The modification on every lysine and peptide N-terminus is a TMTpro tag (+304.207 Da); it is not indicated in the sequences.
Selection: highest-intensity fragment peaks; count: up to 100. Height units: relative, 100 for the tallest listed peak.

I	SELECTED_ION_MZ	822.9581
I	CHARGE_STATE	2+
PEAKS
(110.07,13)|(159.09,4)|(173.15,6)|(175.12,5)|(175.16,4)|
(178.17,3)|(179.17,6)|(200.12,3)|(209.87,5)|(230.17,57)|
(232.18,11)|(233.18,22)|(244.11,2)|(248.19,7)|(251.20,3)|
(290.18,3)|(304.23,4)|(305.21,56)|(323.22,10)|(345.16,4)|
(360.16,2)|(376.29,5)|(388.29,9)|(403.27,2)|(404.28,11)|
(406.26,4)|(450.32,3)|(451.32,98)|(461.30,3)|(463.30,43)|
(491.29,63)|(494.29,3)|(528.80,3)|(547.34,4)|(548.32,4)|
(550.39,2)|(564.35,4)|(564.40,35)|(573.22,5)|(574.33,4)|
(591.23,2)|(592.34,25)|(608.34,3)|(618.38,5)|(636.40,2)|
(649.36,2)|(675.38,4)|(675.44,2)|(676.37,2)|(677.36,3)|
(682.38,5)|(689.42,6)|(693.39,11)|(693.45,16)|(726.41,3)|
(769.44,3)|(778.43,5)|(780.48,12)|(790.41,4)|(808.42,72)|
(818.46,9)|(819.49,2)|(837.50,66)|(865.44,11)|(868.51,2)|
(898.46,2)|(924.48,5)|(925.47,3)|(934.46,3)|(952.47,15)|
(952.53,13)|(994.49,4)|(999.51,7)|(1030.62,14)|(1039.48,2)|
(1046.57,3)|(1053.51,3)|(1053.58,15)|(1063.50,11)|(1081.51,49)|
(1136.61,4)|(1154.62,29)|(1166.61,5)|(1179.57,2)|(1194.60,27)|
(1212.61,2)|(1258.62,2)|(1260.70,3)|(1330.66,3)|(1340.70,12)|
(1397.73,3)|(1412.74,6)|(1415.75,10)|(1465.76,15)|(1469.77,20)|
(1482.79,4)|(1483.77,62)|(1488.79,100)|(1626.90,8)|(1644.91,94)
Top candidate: WTTDGSEIK
Confidence in the match: confident
Alternative assignments: n/a
PTMs: only the fixed ones | Formula: C61[13C]14H119N13[15N]4O23 | Calculated mass: 1643.9016 Da | Cleavages seen: 8 of 8 | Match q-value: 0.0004 | Protein's organism: Homo sapiens | Residues the ladder does not order: none
Interpreted peaks: 159.09: Imm-W | 305.21: intact tag | 451.32: y1 | 463.30: a1 | 491.29: b1 | 564.35: a2 | 564.40: y2 | 574.33: b2-H2O | 592.34: b2 | 675.38: b3-H2O | 675.44: y3-H2O | 693.39: b3 | 693.45: y3 | 780.48: y4 | 790.41: b4-H2O | 808.42: b4 | 819.49: y5-H2O | 837.50: y5 | 865.44: b5 | 924.48: a6 | 934.46: b6-H2O | 952.47: b6 | 952.53: y6 | 1053.51: a7 | 1053.58: y7 | 1063.50: b7-H2O | 1081.51: b7 | 1136.61: y8-H2O | 1154.62: y8 | 1166.61: a8 | 1194.60: b8 | 1644.91: prec

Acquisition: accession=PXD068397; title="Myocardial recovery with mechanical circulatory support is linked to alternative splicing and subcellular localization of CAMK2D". Organism: Homo sapiens. For digestion, trypsin was used. Measurements were performed with Q Exactive HF-X as the instrument. Peaks come from MaxQuant's processed lists, in which most multiply charged fragments are given as 1+.